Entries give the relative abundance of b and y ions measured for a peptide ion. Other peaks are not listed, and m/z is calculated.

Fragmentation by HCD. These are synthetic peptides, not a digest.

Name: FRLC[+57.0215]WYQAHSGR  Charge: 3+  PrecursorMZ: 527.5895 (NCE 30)
175.119 15 y1
228.619 38 y4++
232.140 9 y2
264.138 12 y5++
304.177 6 b2
319.172 67 y3
328.167 6 y6++
382.189 17 b5++
409.699 8 y7++
417.261 6 b3
456.231 100 y4
463.721 12 b6++
502.738 3 y8++
563.269 2 b8++
577.292 57 b4
631.798 2 b9++
639.296 20 y10++
655.327 79 y6
763.371 84 b5
818.390 21 y7
926.434 43 b6
1054.493 17 b7
1125.530 17 b8

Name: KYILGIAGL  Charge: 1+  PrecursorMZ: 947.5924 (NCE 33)
132.102 6 y1
189.123 6 y2
260.160 20 y3
292.166 22 b2
405.250 74 b3
430.266 8 y5
518.334 80 b4
543.350 14 y6
575.355 100 b5
688.439 98 b6
759.476 51 b7

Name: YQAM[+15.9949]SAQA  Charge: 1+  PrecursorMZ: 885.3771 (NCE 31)
218.114 19 y2
292.129 63 b2
363.166 100 b3
376.183 13 y4
510.202 41 b4
523.218 14 y5
594.255 22 y6
597.234 14 b5
668.271 23 b6